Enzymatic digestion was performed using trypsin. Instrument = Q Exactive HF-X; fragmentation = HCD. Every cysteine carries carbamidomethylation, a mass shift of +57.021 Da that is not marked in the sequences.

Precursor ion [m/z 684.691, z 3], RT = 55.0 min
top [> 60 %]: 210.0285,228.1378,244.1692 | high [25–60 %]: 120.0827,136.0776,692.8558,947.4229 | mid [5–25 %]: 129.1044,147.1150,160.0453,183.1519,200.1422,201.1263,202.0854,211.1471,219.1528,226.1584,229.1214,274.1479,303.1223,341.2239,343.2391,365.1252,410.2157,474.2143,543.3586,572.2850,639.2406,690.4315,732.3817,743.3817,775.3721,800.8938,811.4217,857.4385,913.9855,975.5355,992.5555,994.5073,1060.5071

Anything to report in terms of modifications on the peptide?
No reportable modification.

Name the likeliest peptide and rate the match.
LPYSEGQDGISNTFSIVPK
Chance of being right: 0.99

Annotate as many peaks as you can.
immonium F 120.08, y1-H2O 129.10, immonium Y 136.08, y1 147.12, a2 183.15, b2 211.15, y2-H2O 226.16, y2 244.17, y3 343.24, y5 543.36, b5-H2O 572.29, y6 690.43, b7 775.37, b9 947.42, y9-NH3 975.54, y9 992.56, b10 1060.51

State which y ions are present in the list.
y1, y2, y3, y5, y6 and y9.

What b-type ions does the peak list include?
b2, b7, b9 and b10.

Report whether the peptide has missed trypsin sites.
Count: 0.